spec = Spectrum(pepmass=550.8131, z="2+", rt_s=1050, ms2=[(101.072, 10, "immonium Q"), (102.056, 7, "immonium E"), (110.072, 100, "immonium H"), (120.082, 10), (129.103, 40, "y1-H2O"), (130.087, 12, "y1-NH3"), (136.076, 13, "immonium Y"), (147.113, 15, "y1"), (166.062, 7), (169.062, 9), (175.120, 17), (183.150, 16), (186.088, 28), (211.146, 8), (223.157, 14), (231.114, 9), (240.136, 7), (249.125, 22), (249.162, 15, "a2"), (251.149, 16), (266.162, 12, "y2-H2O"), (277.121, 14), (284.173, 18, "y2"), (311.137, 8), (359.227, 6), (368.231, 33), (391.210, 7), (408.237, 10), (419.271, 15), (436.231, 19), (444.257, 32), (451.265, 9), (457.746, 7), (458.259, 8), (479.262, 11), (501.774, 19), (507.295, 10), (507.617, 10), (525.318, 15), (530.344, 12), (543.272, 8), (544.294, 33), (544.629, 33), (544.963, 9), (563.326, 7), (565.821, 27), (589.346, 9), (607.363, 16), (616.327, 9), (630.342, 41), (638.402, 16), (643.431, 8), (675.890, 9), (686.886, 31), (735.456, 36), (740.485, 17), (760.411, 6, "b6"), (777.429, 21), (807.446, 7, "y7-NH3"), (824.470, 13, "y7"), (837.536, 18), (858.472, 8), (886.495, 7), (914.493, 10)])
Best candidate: YIQELLGHK
Confidence: 0.99
Modifications: none; Molecular formula: C51H81N13O14; Calculated monoisotopic mass: 1099.6026 Da; Explained intensity: 26%; Backbone bonds with an ion: 4 of 8; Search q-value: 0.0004; Protein: Integrase (DEACI_0398, A0A8S0Y1V0); Residues: 333-341; Species: Acididesulfobacillus acetoxydans; Neutral mass: 1099.612 Da
Probable second peptide in the scan: ANLHILDHPLIQHK/3 at m/z 550.31, with b2 186.088 | b4 436.231 | y4 525.318 | y5 638.402 | y6 735.456 | b7 777.429

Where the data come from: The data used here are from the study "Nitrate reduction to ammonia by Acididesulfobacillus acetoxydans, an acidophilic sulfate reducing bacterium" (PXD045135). Species of origin: Acididesulfobacillus acetoxydans. Recorded for this sample: strain: DSM 29876; material: cells; medium: anoxic basal medium with glycerol and yeast extract; time: mid-exponential phase; treatment: nitrate as electron acceptor (20 mM nitrate). The protein sample was treated with trypsin for digestion. Instrument: Orbitrap Exploris 480; fragmentation: HCD.